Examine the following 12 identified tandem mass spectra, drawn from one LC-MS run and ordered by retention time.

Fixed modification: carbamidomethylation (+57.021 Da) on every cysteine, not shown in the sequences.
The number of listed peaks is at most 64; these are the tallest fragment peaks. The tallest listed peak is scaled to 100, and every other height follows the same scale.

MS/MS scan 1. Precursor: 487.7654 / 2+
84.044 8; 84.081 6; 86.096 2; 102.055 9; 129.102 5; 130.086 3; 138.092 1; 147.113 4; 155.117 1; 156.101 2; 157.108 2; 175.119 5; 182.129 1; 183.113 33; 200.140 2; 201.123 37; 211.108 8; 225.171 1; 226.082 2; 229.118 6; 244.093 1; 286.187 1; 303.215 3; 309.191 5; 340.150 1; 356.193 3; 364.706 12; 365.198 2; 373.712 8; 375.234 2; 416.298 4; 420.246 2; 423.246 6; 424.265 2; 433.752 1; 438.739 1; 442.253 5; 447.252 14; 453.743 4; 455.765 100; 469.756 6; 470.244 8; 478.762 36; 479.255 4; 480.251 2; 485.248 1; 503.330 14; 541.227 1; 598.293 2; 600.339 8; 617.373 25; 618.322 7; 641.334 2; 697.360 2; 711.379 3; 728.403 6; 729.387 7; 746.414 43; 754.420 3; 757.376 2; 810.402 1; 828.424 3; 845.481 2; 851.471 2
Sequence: EVENSLRK (prob. 0.99)
Modified residues: none
Bonds covered: 7 of 7
What each peak is:
E-H2O immonium	84.044
K-NH3 immonium	84.081
L/I immonium	86.096
a1	102.055
y1-H2O	129.102
y1-NH3	130.086
y1	147.113
a2	201.123
b2-H2O	211.108
int. EN-H2O	226.082
b2	229.118
int. EN	244.093
y2-NH3	286.187
y2	303.215
y5++	309.191
b3-H2O	340.150
y6-H2O++	364.706
y6-NH3++	365.198
y6++	373.712
y3	416.298
y7++	423.246
prec-H2O++	478.762
prec-NH3++	479.255
y4	503.330
b5-H2O	541.227
y5	617.373
y6-H2O	728.403
y6-NH3	729.387
y6	746.414
b7	828.424
y7	845.481

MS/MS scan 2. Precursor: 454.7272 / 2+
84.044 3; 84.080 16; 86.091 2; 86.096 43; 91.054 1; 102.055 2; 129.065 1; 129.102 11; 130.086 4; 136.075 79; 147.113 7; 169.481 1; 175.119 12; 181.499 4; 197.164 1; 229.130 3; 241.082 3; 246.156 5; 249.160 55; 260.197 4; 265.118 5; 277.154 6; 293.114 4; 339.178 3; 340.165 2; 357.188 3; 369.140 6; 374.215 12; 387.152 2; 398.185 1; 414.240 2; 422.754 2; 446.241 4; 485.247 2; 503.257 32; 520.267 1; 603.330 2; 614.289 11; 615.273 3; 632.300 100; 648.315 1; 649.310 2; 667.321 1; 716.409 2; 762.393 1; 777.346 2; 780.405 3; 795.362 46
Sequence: LYEEQAR (prob. 0.99)
Modified residues: none
Bonds covered: 6 of 6
What each peak is:
E-H2O immonium	84.044
L/I immonium	86.096
E immonium	102.055
Y immonium	136.075
y1	175.119
y2-NH3	229.130
y2	246.156
a2	249.160
int. YE-CO	265.118
b2	277.154
int. YE	293.114
y3-NH3	357.188
int. EEQ-H2O	369.140
y3	374.215
int. EEQ	387.152
y6++	398.185
y4-H2O	485.247
y4	503.257
y5-H2O	614.289
y5-NH3	615.273
y5	632.300
y6-H2O	777.346
y6	795.362

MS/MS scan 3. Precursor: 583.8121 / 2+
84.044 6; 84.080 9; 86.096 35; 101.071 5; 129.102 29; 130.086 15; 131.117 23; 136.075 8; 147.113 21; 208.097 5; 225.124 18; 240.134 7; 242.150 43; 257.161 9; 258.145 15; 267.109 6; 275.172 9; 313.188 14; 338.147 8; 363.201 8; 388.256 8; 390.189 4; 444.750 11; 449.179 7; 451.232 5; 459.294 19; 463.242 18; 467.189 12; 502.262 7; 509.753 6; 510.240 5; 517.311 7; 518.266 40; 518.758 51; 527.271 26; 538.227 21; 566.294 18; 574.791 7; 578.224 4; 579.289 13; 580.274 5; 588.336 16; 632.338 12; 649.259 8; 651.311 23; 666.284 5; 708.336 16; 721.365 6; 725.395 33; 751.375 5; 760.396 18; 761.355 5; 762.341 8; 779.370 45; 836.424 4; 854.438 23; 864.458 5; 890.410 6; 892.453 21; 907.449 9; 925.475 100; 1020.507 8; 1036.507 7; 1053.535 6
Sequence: IQAEHEALQK (prob. 0.99)
Modified residues: none
Bonds covered: 9 of 9
From protein: Sister chromatid cohesion protein 1 (KIW84_050274, A0A9D4WI47)
Residues: 242-251
Species: Pisum sativum
What each peak is:
E-H2O immonium	84.044
K-NH3 immonium	84.080
L/I immonium	86.096
Q immonium	101.071
y1-H2O	129.102
y1-NH3	130.086
y1	147.113
b2-NH3	225.124
b2	242.150
y2-H2O	257.161
y2-NH3	258.145
int. EH	267.109
y2	275.172
b3	313.188
int. AEH	338.147
y6++	363.201
y3	388.256
b7++	390.189
int. HEAL	451.232
y4	459.294
y8++	463.242
int. AEHE	467.189
y9-H2O++	518.266
y9-NH3++	518.758
y9++	527.271
b5	579.289
y5	588.336
b6	708.336
y6	725.395
a7	751.375
b7-H2O	761.355
b7-NH3	762.341
b7	779.370
y7-H2O	836.424
y7	854.438
a8	864.458
b8	892.453
y8	925.475
b9	1020.507
y9-NH3	1036.507
y9	1053.535

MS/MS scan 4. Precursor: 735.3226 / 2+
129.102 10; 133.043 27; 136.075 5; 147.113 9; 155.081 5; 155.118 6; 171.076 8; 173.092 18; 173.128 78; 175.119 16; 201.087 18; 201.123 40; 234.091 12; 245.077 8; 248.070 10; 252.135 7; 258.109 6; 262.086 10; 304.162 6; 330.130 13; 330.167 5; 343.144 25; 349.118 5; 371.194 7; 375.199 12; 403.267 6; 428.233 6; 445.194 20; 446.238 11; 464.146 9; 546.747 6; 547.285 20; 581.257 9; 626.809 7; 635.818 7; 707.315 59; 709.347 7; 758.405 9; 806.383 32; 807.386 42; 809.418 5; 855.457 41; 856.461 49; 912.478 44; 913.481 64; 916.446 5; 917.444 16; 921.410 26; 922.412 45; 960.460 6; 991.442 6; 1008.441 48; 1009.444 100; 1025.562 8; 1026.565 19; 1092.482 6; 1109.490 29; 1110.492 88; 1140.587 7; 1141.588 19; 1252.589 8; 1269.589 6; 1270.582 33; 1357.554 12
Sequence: LSCTSDVCTAAER (prob. 0.99)
Modified residues: only the fixed ones
Bonds covered: 11 of 12
From protein: Endoplasmic reticulum transmembrane protein (KIW84_010763, A0A9D4YNS5)
Residues: 67-79
Species: Pisum sativum
What each peak is:
C(cam) immonium	133.043
a2	173.128
y1	175.119
b2	201.123
y2	304.162
b3-H2O	343.144
int. SCT	349.118
y3	375.199
y4	446.238
int. CTSD	464.146
y5	547.285
y6	707.315
y7	806.383
y8	921.410
y9	1008.441
y10	1109.490
Likely also present: TVEDLGPPEEAGKK [z=2] - y1 147.113, b3 330.167, y4 403.267, b4 445.194, y7 758.405, y8 855.457, y9 912.478, y10 1025.562, y11 1140.587

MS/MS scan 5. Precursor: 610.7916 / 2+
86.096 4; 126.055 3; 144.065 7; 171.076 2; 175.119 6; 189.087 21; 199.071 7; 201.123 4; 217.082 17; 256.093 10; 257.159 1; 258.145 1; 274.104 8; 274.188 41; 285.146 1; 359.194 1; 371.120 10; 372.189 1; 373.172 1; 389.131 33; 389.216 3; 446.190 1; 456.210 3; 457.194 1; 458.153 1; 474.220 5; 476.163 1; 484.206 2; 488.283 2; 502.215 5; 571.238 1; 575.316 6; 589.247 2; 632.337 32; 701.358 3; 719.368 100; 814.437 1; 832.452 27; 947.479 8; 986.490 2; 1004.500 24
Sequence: DTGDISGSVDVR (prob. 0.99)
Modified residues: none
Bonds covered: 10 of 11
From protein: Plastid division regulator MinE (KIW84_023729, A0A9D5BC48)
Residues: 210-221
Species: Pisum sativum
What each peak is:
L/I immonium	86.096
y1	175.119
a2	189.087
b2-H2O	199.071
int. IS	201.123
b2	217.082
b3-H2O	256.093
y2-NH3	257.159
int. ISG	258.145
b3	274.104
y2	274.188
b4-H2O	371.120
y3-NH3	372.189
int. GDIS	373.172
b4	389.131
y3	389.216
a5	474.220
b5-H2O	484.206
y4	488.283
b5	502.215
b6-H2O	571.238
y5	575.316
b6	589.247
y6	632.337
y7-H2O	701.358
y7	719.368
y8-H2O	814.437
y8	832.452
y9	947.479
y10-H2O	986.490
y10	1004.500

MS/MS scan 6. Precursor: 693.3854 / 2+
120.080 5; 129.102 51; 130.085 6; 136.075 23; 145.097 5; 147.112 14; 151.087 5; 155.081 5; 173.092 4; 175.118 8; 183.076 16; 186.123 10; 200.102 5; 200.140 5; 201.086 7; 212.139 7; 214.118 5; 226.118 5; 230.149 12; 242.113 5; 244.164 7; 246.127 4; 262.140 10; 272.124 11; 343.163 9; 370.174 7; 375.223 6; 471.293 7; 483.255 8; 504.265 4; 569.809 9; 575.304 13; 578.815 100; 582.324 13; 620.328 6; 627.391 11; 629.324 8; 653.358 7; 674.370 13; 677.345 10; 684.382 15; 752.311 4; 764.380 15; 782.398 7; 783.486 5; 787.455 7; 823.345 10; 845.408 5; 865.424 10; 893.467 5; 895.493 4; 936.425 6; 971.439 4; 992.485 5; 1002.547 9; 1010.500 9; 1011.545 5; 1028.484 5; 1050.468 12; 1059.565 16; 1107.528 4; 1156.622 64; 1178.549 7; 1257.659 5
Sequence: KTPGSQIVAELDK (prob. 0.99)
Modified residues: none
Bonds covered: 11 of 12
What each peak is:
y1-H2O	129.102
y1-NH3	130.085
y1	147.112
int. PG	155.081
int. AE-CO	173.092
int. AE-H2O	183.076
int. AE	201.086
b2-H2O	212.139
b2	230.149
int. PGS	242.113
y2	262.140
int. TPGS	343.163
int. PGSQ	370.174
y3	375.223
int. PGSQI	483.255
y4	504.265
y11-H2O++	569.809
y5	575.304
y11++	578.815
int. PGSQIV	582.324
b12++	620.328
y6	674.370
prec-H2O++	684.382
y7	787.455
y9	1002.547
b10	1011.545
y10	1059.565
y11	1156.622
y12	1257.659

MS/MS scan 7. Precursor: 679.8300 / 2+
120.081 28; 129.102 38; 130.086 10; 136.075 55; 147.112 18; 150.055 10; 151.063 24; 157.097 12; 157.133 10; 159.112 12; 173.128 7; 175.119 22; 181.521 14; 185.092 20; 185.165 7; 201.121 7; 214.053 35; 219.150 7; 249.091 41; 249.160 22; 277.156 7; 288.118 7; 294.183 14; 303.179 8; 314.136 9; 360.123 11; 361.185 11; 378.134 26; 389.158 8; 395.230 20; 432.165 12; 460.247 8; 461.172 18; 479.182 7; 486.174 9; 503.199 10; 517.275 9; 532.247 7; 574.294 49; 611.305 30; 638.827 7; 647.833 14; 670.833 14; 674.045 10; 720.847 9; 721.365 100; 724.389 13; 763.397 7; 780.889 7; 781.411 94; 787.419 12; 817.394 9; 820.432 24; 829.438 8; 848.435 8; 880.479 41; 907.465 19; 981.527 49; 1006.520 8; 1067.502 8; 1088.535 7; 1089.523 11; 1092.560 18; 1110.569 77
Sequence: TM[Oxidation]ETVGLSETFK (prob. 0.99)
Modified residues: oxidation on M2
Bonds covered: 9 of 11
From protein: CTPxI (KIW84_031560, A0A9D4XQU6)
Residues: 44-55
Species: Pisum sativum
What each peak is:
F immonium	120.081
y1-H2O	129.102
y1-NH3	130.086
y1	147.112
int. VG	157.097
b2-CH4SO	185.092
b2	249.091
y2-NH3	277.156
y2	294.183
b3-CH4SO	314.136
b3-H2O	360.123
b3	378.134
y3	395.230
b4-H2O	461.172
b4	479.182
y5	611.305
prec-CH4SO++	647.833
y6	724.389
y7-H2O	763.397
y7	781.411
y8	880.479
y9	981.527
y10-H2O	1092.560
y10	1110.569

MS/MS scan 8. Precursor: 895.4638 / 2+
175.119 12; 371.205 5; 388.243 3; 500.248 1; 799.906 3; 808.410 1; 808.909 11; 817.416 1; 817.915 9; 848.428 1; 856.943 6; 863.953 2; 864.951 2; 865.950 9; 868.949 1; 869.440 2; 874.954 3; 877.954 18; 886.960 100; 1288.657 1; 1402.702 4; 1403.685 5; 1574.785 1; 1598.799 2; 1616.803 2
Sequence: RVDELFSTIPEDGRR (prob. 0.90)
Modified residues: none
Bonds covered: 5 of 14
From protein: NAD(P)-binding domain-containing protein (KIW84_075688, A0A9D4ZZT6)
Residues: 343-357
Species: Pisum sativum
What each peak is:
y1	175.119
b3	371.205
y3	388.243
b4	500.248
b14++	808.410
y14-NH3++	808.909
y14++	817.416
prec-NH3++	886.960
b12	1402.702
b14-NH3	1598.799
y14-NH3	1616.803

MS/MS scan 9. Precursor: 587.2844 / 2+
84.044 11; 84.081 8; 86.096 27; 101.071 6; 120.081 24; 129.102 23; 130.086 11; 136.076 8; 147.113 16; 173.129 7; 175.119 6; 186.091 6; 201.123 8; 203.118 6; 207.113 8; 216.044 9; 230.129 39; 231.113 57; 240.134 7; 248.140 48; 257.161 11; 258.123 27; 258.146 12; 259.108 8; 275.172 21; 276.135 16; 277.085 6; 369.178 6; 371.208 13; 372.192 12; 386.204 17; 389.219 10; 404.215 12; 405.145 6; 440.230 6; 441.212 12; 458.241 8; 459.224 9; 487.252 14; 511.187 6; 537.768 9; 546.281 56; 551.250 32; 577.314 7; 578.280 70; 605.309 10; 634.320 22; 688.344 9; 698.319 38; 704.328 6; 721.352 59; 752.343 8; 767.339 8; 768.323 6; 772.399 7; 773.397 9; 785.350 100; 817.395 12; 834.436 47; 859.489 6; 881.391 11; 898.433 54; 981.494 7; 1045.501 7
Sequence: QFLSFM[Oxidation]EQK (prob. 0.99)
Modified residues: oxidation on M6
Bonds covered: 8 of 8
From protein: EF-hand domain-containing protein (KIW84_065015, A0A9D4WFK9)
Residues: 416-424
Species: Pisum sativum
What each peak is:
E-H2O immonium	84.044
K-NH3 immonium	84.081
L/I immonium	86.096
a1	101.071
F immonium	120.081
y1-H2O	129.102
y1-NH3	130.086
y1	147.113
int. LS-CO	173.129
int. LS	201.123
a2	248.140
y2-H2O	257.161
b2-H2O	258.123
y2-NH3	258.146
b2-NH3	259.108
y2	275.172
b2	276.135
int. M[Oxidation]E	277.085
b3-H2O	371.208
b3-NH3	372.192
y3-H2O	386.204
b3	389.219
y3	404.215
int. M[Oxidation]EQ	405.145
y7-NH3++	441.212
b4-H2O	458.241
b4-NH3	459.224
y4-CH4SO	487.252
int. SFM[Oxidation]E	511.187
y4	551.250
prec-H2O++	578.280
b5-H2O	605.309
y5-CH4SO	634.320
y5	698.319
y6-CH4SO	721.352
b6-H2O	752.343
y6-H2O	767.339
y6-NH3	768.323
y6	785.350
y7-CH4SO	834.436
b7-H2O	881.391
y7	898.433
y8	1045.501

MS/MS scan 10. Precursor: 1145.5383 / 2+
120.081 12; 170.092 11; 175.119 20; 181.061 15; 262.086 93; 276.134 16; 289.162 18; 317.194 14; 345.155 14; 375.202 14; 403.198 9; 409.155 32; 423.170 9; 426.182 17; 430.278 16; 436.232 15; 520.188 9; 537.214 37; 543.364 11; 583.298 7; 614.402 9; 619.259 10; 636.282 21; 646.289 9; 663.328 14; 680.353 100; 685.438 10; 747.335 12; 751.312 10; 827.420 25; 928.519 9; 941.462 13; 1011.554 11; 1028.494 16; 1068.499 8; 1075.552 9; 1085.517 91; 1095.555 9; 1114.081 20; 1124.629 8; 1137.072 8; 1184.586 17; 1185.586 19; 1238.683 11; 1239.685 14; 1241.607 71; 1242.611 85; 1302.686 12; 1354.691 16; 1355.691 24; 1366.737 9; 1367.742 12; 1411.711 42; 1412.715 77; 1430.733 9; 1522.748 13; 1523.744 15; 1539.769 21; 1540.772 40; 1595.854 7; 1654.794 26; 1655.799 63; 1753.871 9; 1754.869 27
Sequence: NM[Oxidation]FQVDQGLGVGSNFPFFNR (prob. 0.99)
Modified residues: oxidation on M2
Bonds covered: 18 of 19
What each peak is:
F immonium	120.081
y1	175.119
b2	262.086
int. FQ	276.134
y2	289.162
b3-CH4SO	345.155
int. FQV	375.202
b3	409.155
int. M[Oxidation]FQ	423.170
y3	436.232
b4-NH3	520.188
b4	537.214
y4	583.298
b5-NH3	619.259
b5	636.282
y5-NH3	663.328
y5	680.353
b6	751.312
y6	827.420
y7	941.462
y8	1028.494
y9-NH3	1068.499
y9	1085.517
y10	1184.586
y10 M+1	1185.586
y11	1241.607
y11 M+1	1242.611
y12	1354.691
y12 M+1	1355.691
y13	1411.711
y14-NH3	1522.748
y14-NH3 M+1	1523.744
y14	1539.769
y15	1654.794
y16	1753.871

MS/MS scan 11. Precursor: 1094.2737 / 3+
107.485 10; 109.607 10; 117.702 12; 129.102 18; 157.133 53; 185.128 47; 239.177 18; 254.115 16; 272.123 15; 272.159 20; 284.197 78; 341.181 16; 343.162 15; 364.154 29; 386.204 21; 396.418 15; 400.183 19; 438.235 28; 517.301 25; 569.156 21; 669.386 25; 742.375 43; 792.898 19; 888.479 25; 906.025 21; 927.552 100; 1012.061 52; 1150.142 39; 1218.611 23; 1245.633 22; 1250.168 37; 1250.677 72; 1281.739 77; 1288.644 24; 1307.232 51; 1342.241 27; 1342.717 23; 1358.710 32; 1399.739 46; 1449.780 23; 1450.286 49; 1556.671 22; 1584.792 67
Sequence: ALVVTNAIAEYLPDKESGKPSGIPSLLQELK (prob. 0.90)
Modified residues: none
Bonds covered: 12 of 30
What each peak is:
y1-H2O	129.102
a2	157.133
b2	185.128
b3	284.197
int. PDK	341.181
int. VTNA	386.204
y4	517.301
b7	669.386
y17++	906.025
y8	927.552
y19++	1012.061
y21++	1150.142
y23++	1250.168
y23++ M+1	1250.677
y12	1281.739
y25++	1342.241
y27++	1449.780
y27++ M+1	1450.286

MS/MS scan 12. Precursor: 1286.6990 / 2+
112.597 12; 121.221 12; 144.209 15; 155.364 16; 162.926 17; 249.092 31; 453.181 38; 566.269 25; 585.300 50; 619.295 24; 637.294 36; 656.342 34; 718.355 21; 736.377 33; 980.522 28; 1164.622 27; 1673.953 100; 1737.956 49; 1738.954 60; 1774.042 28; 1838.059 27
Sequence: TM[Oxidation]FGIAVVPSVLLALGM[Oxidation]AIAPESPR (prob. 0.90)
Modified residues: oxidation on M2 and oxidation on M17
Bonds covered: 8 of 24
From protein: Major facilitator superfamily (MFS) profile domain-containing protein (KIW84_012097, A0A9D5BGL9)
Residues: 269-293
Species: Pisum sativum
What each peak is:
b2	249.092
b4	453.181
b5	566.269
y5	585.300
b6-H2O	619.295
b6	637.294
y6	656.342
b7-H2O	718.355
b7	736.377
y10-CH4SO	980.522
y17	1737.956
y17 M+1	1738.954

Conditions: The analysed material came from Lathyrus oleraceus. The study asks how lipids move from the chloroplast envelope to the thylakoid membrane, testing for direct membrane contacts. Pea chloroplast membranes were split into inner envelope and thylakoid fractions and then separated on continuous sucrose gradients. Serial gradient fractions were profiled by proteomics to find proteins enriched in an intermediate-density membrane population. Pea chloroplasts were lysed, and membranes were separated on discontinuous then continuous sucrose gradients. Fractions were TCA-precipitated, gel-loaded and digested in-gel with trypsin. Peptides were run by nano-LC-MS/MS on a CSH C18 column with an Orbitrap Eclipse and searched with Mascot. The sample: material: chloroplast membrane fraction; extract: sucrose gradient membrane fraction, in-gel tryptic digest. The protease used was trypsin. What were the spectra measured on? Orbitrap Eclipse.